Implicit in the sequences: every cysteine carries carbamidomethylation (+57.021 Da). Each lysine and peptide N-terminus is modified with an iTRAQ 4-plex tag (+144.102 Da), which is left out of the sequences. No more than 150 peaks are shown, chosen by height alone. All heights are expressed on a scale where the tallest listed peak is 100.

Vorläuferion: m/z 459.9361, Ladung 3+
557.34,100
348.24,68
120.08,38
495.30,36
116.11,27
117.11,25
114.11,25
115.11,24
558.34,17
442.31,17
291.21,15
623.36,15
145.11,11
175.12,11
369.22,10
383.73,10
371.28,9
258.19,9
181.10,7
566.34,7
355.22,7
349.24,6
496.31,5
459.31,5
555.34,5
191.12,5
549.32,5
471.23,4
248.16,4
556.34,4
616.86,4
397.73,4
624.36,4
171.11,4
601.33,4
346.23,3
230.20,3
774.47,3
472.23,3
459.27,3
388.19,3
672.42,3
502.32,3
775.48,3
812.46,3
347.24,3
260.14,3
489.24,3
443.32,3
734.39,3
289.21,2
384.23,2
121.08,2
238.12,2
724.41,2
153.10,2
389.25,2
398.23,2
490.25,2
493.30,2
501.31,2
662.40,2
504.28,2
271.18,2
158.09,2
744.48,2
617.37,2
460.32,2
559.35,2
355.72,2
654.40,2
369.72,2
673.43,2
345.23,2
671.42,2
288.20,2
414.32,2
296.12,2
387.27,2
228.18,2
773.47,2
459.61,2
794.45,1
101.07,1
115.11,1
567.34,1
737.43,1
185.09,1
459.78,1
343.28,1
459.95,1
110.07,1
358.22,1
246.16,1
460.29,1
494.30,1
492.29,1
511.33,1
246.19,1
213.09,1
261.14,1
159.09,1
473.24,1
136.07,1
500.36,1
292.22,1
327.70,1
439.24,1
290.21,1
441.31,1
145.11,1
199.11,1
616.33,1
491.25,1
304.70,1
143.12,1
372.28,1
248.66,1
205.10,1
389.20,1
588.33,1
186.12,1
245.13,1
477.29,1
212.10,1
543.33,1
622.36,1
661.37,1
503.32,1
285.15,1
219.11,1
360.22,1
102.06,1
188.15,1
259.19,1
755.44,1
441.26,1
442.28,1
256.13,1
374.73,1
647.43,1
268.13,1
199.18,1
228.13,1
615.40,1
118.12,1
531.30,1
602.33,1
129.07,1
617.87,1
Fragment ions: 101.07 [int. GA-CO], 114.11 [reporter], 115.11 [reporter], 115.11 [reporter], 116.11 [reporter], 117.11 [reporter], 118.12 [reporter+i], 120.08 [imm F], 121.08 [imm F+i], 129.07 [int. GA], 145.11 [intact tag], 171.11 [int. PT-CO], 181.10 [int. PT-H2O], 185.09 [int. DP-CO], 191.12 [int. AF-CO], 199.11 [int. PT], 205.10 [int. FG], 213.09 [int. DP], 219.11 [int. AF], 230.20 [a1], 238.12 [int. PTG-H2O], 248.16 [y3^2], 248.66 [y3^2+i], 256.13 [int. PTG], 258.19 [b1], 259.19 [b1+i], 291.21 [y1], 292.22 [y1+i], 343.28 [a2], 348.24 [y2], 349.24 [y2+i], 371.28 [b2], 372.28 [b2+i], 414.32 [a3], 442.31 [b3], 443.32 [b3+i], 477.29 [y3-H2O], 495.30 [y3], 496.31 [y3+i], 549.32 [y4-NH3], 557.34 [b4], 558.34 [b4+i], 559.35 [b4+2i], 566.34 [y4], 567.34 [y4+i], 623.36 [y5], 624.36 [y5+i], 654.40 [b5], 724.41 [y6], 737.43 [b6-H2O], 755.44 [b6], 794.45 [b7-H2O], 812.46 [b7]
Best hit: LLADPTGAFGK
How sure: firm
PTMs: only the fixed ones | Backbone bonds with an ion: 10 of 10 | Protein match: Peroxiredoxin-5, mitochondrial (Prdx5, P99029) | Location: 145-155 | Precursor neutral mass: 1376.786 Da

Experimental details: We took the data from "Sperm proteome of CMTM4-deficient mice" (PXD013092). organism=Mus musculus. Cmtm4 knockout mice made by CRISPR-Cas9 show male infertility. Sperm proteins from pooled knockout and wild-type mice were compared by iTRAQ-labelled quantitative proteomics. Sample conditions: material: sperm; itraq mix: Cmtm4 knockout and wild type. Peptides were produced with trypsin as the protease. Analysis was carried out on Q Exactive.